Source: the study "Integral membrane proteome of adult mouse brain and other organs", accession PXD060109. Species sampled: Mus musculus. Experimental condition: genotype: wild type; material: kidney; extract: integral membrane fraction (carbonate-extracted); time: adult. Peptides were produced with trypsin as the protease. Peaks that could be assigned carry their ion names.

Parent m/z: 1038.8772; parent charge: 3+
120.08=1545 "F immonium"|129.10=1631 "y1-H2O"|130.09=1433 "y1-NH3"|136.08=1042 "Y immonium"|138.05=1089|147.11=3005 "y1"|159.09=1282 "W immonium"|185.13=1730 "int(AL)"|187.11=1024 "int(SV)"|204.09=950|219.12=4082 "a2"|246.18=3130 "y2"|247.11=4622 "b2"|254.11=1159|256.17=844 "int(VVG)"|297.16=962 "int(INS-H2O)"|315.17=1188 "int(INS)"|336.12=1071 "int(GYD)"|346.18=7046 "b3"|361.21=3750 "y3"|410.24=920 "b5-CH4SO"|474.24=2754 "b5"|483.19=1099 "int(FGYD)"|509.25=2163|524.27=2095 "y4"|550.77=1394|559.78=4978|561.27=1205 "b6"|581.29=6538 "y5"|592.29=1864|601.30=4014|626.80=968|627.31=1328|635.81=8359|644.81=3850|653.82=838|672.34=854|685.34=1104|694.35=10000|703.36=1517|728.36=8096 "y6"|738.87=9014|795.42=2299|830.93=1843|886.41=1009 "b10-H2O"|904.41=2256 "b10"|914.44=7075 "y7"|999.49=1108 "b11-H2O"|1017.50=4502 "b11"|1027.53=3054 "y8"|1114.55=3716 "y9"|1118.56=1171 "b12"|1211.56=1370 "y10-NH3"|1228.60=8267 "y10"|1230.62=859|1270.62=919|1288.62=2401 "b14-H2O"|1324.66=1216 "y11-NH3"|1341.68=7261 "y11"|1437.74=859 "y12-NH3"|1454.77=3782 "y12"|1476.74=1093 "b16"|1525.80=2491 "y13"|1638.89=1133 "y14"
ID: M[Oxidation]VVGASGGTQITTSVALAIINSLWFGYDVK
Confidence: 0.99
Alternatives: -
Mods: oxidation on M1
Precursor mass error: -0.3 ppm
Backbone bonds with an ion: 21 of 29
Measured neutral mass: 3113.610 Da
Residues the ladder does not order: M1-V2, G4-A5, G7-Q10, T13-A16